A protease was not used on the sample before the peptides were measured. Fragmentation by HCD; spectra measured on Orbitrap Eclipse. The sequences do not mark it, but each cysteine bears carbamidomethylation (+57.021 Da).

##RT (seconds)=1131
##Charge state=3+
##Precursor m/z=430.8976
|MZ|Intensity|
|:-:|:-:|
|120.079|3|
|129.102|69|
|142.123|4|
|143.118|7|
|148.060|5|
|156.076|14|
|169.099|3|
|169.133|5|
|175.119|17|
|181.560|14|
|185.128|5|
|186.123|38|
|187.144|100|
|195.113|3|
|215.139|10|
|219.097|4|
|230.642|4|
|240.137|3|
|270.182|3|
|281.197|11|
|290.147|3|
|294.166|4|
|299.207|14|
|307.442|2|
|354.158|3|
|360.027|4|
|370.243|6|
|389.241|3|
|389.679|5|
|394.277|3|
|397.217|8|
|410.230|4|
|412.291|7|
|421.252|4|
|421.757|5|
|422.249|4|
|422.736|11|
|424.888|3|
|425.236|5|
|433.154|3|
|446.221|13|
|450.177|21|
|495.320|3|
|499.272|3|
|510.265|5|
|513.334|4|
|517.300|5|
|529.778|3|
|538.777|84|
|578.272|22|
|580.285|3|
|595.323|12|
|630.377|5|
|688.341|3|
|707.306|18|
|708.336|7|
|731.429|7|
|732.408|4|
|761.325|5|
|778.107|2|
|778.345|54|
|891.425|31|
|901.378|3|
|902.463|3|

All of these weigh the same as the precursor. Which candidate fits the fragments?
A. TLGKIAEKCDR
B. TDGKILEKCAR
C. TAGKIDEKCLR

Chosen: A (TLGKIAEKCDR).

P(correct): 99%
Fragment annotation: 175.119 y1, 185.128 internal-IA, 186.123 internal-GK, 187.144 a2, 215.139 b2, 290.147 y2, 299.207 internal-LGK, 354.158 y5^2, 370.243 internal-GKIA, 389.679 y6^2, 397.217 y10^3, 412.291 internal-LGKI, 424.888 precursor-18^3, 433.154 y3-17, 446.221 y7^2, 450.177 y3, 495.320 b5-18, 510.265 y8^2, 513.334 b5, 529.778 y9-18^2, 538.777 y9^2, 578.272 y4, 595.323 y10^2, 707.306 y5, 761.325 y6-17, 778.345 y6, 891.425 y7